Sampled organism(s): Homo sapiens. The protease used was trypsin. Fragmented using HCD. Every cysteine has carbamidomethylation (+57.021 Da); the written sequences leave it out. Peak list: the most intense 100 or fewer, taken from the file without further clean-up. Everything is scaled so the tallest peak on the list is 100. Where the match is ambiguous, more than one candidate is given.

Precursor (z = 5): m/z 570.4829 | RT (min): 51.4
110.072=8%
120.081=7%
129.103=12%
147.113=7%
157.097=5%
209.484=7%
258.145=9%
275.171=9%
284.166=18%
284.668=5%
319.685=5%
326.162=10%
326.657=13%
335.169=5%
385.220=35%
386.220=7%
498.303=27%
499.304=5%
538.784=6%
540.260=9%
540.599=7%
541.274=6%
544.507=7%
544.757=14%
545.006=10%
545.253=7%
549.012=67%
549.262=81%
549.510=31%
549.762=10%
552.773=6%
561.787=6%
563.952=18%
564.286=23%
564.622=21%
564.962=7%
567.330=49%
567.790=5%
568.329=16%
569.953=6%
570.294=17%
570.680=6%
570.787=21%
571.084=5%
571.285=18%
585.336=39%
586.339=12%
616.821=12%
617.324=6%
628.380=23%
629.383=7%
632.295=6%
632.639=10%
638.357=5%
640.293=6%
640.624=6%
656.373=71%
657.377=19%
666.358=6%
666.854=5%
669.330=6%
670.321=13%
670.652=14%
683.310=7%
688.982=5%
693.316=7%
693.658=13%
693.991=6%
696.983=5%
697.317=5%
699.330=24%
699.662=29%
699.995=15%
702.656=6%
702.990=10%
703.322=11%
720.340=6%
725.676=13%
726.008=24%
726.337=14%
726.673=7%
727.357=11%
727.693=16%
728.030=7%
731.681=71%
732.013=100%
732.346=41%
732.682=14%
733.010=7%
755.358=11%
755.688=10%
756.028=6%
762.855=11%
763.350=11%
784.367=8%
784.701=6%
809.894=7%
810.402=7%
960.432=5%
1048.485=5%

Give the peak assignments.
- 147.11: y1 +K
- 275.17: y2 +Q
- 541.27: y4 +HE
- 669.33: y5 +Q
- 335.17: y5²⁺
- 784.37: y6 +D
- 809.89: y13²⁺
- 540.26: y13³⁺
- 632.30: y15³⁺ +FE
- 670.32: y16³⁺ +N
- 1048.49: y17²⁺ +S
- 699.33: y17³⁺
- 731.68: y18³⁺ +P
- 755.36: y19³⁺ +A
- 385.22: b3 +RVE
- 498.30: b4 +I
- 585.34: b5 +S
- 656.37: b6 +A
- 727.36: b19³⁺
- 129.10: y1-H2O
- 258.15: y2-NH3
- 326.16: y5-H2O²⁺
- 326.66: y5-NH3²⁺
- 120.08: b2-NH3²⁺
- 567.33: b5-H2O
- 284.17: b5-H2O²⁺
- 638.36: b6-H2O
- 319.69: b6-H2O²⁺
- 628.38: a6
- 110.07: imm H
- 284.67: b5-H2O²⁺ isotope
- 386.22: b3 isotope
- 499.30: b4 isotope
- 540.60: y13³⁺ isotope
- 568.33: b5-H2O isotope
- 586.34: b5 isotope
- 629.38: a6 isotope
- 657.38: b6 isotope
- 670.65: y16³⁺ isotope
- 699.66: y17³⁺ isotope
- 700.00: y17³⁺ 2nd isotope
- 727.69: b19³⁺ isotope
- 728.03: b19³⁺ 2nd isotope
- 732.01: y18³⁺ isotope
- 732.35: y18³⁺ 2nd isotope
- 732.68: y18³⁺ 3rd isotope
- 755.69: y19³⁺ isotope
- 756.03: y19³⁺ 2nd isotope
- 810.40: y13²⁺ isotope

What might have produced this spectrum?
RVEISAPSNFEHRVHTGFDQHEQK
ID confidence: 0.99
Next best: n/a

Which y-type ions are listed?
y1, y2, y4, y5, y6, y13, y15, y16, y17, y18 and y19.